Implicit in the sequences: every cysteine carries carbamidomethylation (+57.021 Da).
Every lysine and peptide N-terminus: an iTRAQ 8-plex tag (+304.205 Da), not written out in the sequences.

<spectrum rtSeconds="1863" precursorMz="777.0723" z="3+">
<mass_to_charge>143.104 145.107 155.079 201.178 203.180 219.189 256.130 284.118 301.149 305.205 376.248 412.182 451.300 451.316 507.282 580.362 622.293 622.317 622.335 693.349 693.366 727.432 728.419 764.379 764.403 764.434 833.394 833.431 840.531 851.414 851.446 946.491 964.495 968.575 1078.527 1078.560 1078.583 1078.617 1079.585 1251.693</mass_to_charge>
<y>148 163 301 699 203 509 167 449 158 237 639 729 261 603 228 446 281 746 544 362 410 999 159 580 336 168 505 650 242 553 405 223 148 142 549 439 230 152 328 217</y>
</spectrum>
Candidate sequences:
1. AMDAASINPGEQIFEK 0.99
Elemental formula: C88[13C]14H165N25[15N]2O32S; Mass error: -12.6 ppm; Share of listed intensity explained: 47%; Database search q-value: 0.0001; Protein match: Phosphotransferase (Ahy_B06g079825, A0A444YG84); Protein positions: 300-315; Species: Arachis hypogaea; Observed mass: 2328.195 Da; Order not shown by the fragments: P9-E11, Q12-I13
What each peak is: 727.432 y_3 | 622.317 b_3 | 412.182 int(PGEQ) | 376.248 b_1 | 451.316 y_1 | 851.414 b_6 | 580.362 y_2 | 1078.560 b_8 | 693.349 b_4 | 764.403 b_5 | 1079.585 y_6-H2O | 507.282 b_2 | 946.491 b_7-H2O | 1251.693 y_8 | 964.495 b_7 | 968.575 y_5

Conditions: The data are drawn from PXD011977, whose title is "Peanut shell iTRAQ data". Species: Arachis hypogaea. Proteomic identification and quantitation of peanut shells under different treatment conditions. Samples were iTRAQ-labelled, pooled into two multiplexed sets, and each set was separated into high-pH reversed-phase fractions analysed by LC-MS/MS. Sample details: run type: fraction series; material: shell; extract: high-pH reversed-phase peptide fraction; itraq channels: mixed treatment conditions. The protease here was trypsin. Instrument used: TripleTOF 5600.